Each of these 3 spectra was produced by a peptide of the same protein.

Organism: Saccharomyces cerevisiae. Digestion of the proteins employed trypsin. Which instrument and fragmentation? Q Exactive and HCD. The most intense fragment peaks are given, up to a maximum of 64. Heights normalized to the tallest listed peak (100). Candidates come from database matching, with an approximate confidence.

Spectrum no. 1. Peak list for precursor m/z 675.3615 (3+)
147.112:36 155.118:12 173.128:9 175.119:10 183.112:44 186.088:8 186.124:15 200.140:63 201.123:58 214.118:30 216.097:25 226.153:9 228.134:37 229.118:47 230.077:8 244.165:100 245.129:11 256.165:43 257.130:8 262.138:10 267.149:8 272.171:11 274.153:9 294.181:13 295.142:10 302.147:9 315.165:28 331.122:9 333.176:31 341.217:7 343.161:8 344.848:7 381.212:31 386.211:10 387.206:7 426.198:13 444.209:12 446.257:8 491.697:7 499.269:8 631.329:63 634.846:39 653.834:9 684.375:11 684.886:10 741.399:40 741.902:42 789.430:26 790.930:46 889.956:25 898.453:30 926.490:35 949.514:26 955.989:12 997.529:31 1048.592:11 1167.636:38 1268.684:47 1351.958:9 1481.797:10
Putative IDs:
* LDNTVNVTGLAHITEIADK [0.99]
Peaks accounted for:
m/z 147.112: y_1
m/z 262.138: y_2
m/z 333.176: y_3
m/z 446.257: y_4
m/z 789.430: y_7
m/z 926.490: y_8
m/z 997.529: y_9
m/z 499.269: y_9 2+
m/z 1167.636: y_11
m/z 1268.684: y_12
m/z 634.846: y_12 2+
m/z 684.375: y_13 2+
m/z 1481.797: y_14
m/z 741.399: y_14 2+
m/z 790.930: y_15 2+
m/z 955.989: y_18 2+
m/z 229.118: b_2
m/z 343.161: b_3
m/z 444.209: b_4
m/z 386.211: y_7-H2O 2+
m/z 889.956: y_17-NH3 2+
m/z 426.198: b_4-H2O
m/z 201.123: a_2
m/z 315.165: a_3
m/z 186.124: VN-CO internal
m/z 214.118: VN internal
m/z 216.097: NT internal
m/z 230.077: DN internal
m/z 331.122: DNT internal
m/z 741.902: y_14 2+ M+1

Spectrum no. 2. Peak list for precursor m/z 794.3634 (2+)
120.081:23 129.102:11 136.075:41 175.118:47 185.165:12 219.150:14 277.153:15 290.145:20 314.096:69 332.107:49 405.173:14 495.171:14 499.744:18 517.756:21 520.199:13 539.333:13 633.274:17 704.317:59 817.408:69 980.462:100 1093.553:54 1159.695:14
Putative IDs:
* DSEYLYLALDDDR [0.99]
Peaks accounted for:
m/z 175.118: y_1
m/z 290.145: y_2
m/z 405.173: y_3
m/z 520.199: y_4
m/z 633.274: y_5
m/z 704.317: y_6
m/z 817.408: y_7
m/z 980.462: y_8
m/z 1093.553: y_9
m/z 332.107: b_3
m/z 495.171: b_4
m/z 314.096: b_3-H2O
m/z 277.153: YL internal
m/z 136.075: imm. Y

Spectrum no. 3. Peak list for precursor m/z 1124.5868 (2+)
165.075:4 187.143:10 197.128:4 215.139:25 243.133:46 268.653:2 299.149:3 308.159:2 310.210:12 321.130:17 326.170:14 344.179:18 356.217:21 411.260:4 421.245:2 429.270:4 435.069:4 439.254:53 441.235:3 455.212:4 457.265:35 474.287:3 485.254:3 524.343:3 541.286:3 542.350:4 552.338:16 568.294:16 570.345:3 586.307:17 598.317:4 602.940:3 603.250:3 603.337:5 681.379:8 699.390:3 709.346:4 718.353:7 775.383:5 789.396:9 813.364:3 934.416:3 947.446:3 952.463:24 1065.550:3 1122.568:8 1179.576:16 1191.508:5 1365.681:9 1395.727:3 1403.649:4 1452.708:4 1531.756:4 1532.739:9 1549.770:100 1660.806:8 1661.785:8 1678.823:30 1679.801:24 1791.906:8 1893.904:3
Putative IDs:
* IELTIEPSSVNIYADEDLVK [0.99]
Peaks accounted for:
m/z 474.287: y_4
m/z 603.337: y_5
m/z 718.353: y_6
m/z 789.396: y_7
m/z 952.463: y_8
m/z 1065.550: y_9
m/z 1179.576: y_10
m/z 1365.681: y_12
m/z 1452.708: y_13
m/z 1549.770: y_14
m/z 775.383: y_14 2+
m/z 1678.823: y_15
m/z 1791.906: y_16
m/z 243.133: b_2
m/z 356.217: b_3
m/z 457.265: b_4
m/z 570.345: b_5
m/z 699.390: b_6
m/z 586.307: y_5-NH3
m/z 1531.756: y_14-H2O
m/z 1532.739: y_14-NH3
m/z 1660.806: y_15-H2O
m/z 1661.785: y_15-NH3
m/z 439.254: b_4-H2O
m/z 552.338: b_5-H2O
m/z 681.379: b_6-H2O
m/z 215.139: a_2
m/z 429.270: a_4
m/z 542.350: a_5
m/z 326.170: ELT-H2O internal
m/z 344.179: ELT internal
m/z 441.235: TIEP internal
m/z 598.317: PSSVNI internal

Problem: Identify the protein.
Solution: rRNA biogenesis protein RRP5 (RRP5, Q05022).